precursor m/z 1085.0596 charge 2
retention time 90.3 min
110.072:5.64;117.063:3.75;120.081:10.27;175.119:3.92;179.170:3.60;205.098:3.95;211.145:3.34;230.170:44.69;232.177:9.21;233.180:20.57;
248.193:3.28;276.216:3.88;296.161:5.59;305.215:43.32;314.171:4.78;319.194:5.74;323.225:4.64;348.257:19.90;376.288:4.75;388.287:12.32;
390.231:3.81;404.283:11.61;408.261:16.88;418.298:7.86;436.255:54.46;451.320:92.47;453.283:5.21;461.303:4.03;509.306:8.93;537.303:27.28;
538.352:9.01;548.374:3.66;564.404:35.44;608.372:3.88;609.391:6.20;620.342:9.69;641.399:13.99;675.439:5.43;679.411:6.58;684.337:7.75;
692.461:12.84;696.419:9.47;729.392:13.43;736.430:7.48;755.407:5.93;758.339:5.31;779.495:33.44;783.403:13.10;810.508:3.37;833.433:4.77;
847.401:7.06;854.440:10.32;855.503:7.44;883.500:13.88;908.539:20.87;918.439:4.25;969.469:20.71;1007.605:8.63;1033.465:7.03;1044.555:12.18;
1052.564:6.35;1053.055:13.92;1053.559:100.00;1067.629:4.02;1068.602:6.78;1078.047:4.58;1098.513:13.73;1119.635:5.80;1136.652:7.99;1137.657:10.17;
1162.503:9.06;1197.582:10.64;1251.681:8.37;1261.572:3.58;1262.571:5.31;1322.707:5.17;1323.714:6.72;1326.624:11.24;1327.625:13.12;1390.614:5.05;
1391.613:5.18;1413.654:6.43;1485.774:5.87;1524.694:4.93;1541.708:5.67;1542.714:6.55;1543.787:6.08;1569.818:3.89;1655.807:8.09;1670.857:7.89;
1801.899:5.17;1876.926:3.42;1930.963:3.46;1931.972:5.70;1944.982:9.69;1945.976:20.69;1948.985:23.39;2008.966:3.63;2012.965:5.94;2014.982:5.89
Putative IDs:
  [TMTpro]-MTM[Oxidation]YADEVESQLK[TMTpro] [99%]
PTMs: a TMTpro tag on the N-terminus, oxidation on M3 and a TMTpro tag on K13
Formula: C81[13C]14H155N17[15N]4O31S2
Calculated monoisotopic mass: 2168.0990 Da
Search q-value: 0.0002
Organism: Homo sapiens
Precursor neutral mass: 2168.105 Da
Order not fixed by the main ion series: none
Peak identities: 451.320 (y1), 436.255 (b1), 305.215 (cleaved tag), 564.404 (y2), 779.495 (y4), 537.303 (b2), 908.539 (y5), 969.469 (b6-CH4SO), 408.261 (a1), 1053.055 (precursor-CH4SO(2+)), 1098.513 (b7-CH4SO), 1327.625 (b9-CH4SO 13C), 783.403 (b4-CH4SO), 692.461 (y3), 1326.624 (b9-CH4SO), 1197.582 (b8-CH4SO), 854.440 (b5-CH4SO), 1137.657 (y7 13C), 620.342 (b3-CH4SO), 1162.503 (b7), 509.306 (a2), 1007.605 (y6), 1251.681 (y8), 1136.652 (y7), 684.337 (b3), 847.401 (b4), 1033.465 (b6), 1323.714 (y9 13C), 1542.714 (b11-CH4SO 13C), 1413.654 (b10-CH4SO), 1485.774 (y10), 1541.708 (b11-CH4SO), 675.439 (y3-NH3), 1262.571 (b8 13C), 1391.613 (b9 13C), 1322.707 (y9), 1390.614 (b9), 918.439 (b5), 1261.572 (b8)

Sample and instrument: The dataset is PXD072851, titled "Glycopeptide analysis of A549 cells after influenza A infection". Digestion enzyme: trypsin. Fragmentation mode: HCD.